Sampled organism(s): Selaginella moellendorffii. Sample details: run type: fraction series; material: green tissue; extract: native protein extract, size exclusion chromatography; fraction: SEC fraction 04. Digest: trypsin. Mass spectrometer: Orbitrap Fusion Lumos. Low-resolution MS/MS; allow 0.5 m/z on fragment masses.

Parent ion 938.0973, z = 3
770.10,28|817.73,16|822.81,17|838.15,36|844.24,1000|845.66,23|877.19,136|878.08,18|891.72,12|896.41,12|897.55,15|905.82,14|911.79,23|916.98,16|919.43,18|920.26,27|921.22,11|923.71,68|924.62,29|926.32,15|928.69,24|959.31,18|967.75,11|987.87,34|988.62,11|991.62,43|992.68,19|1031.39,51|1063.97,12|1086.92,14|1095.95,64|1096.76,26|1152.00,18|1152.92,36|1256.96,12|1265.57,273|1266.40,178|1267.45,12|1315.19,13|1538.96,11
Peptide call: LAVPEIESGAPDSMHATDPM[+15.9949]VEDTQR (prob. 0.60) / LAVPEIESGAPDSM[+15.9949]HATDPMVEDTQR (prob. 0.25)
These differ only in where the modification sits.
Fragment annotation, assuming the first: 877.19 (y24³⁺ or y7-NH3) | 911.79 (b18²⁺) | 923.71 (y16²⁺) | 987.87 (y18²⁺) | 991.62 (y8) | 992.68 (y8 M+1) | 1031.39 (y19²⁺) | 1095.95 (y20²⁺)